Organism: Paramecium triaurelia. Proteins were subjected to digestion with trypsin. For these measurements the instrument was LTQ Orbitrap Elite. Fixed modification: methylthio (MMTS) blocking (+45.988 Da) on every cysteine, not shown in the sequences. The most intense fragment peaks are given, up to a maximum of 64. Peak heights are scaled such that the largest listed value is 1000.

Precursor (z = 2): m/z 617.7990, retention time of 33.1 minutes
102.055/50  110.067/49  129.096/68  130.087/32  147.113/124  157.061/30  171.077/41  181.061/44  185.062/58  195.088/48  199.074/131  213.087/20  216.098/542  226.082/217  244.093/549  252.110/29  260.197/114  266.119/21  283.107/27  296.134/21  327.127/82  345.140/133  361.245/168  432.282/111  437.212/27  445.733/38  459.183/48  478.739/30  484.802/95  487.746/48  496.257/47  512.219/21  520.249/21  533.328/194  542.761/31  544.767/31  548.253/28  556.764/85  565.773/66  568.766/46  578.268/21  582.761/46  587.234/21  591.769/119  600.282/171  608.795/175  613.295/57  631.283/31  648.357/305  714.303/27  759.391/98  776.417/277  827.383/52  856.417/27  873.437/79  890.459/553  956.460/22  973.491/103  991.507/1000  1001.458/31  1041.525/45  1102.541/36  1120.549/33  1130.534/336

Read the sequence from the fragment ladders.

Given a precursor m/z of 617.7990 and a charge of 2+, the neutral mass equals 1233.583 Da.

y ions, from the C-terminus, starting at water plus a proton (19.018):
y1 147.113: +128.095 = K
y2 260.197: +113.084 = L/I
y3 361.245: +101.048 = T
y4 432.282: +71.037 = A
y5 533.328: +101.046 = T
y6 648.357: +115.029 = D
y7 776.417: +128.060 = Q
y8 890.459: +114.042 = N
y9 991.507: +101.048 = T
y10 1120.549: +129.042 = E
From the final y ion to the whole peptide (MH+): 114.04 = N

Series: b; read from: N-terminus; start: a proton (1.007):
b2 244.093: +243.086 = a gap, perhaps D + Q, or E + N, or G + W
b3 345.140: +101.047 = T
b4 459.183: +114.043 = N

Matched peptide: NETNQDTATLK. Calculated mass: 1233.584 Da. Note that the steps do not separate L from I.

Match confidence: 0.99
Peak identities: 991.507 is y9, 890.459 is y8, 244.093 is b2, 216.098 is a2, 648.357 is y6, 776.417 is y7, 226.082 is b2-H2O, 533.328 is y5, 608.795 is precursor-H2O^2, 361.245 is y3, 345.140 is b3, 147.113 is y1, 260.197 is y2, 432.282 is y4, 973.491 is y9-H2O, 759.391 is y7-NH3, 327.127 is b3-H2O, 873.437 is y8-NH3, 102.055 is E immonium, 459.183 is b4, 487.746 is y9-NH3^2, 496.257 is y9^2, 445.733 is y8^2, 1102.541 is y10-H2O, 1120.549 is y10, 130.087 is y1-NH3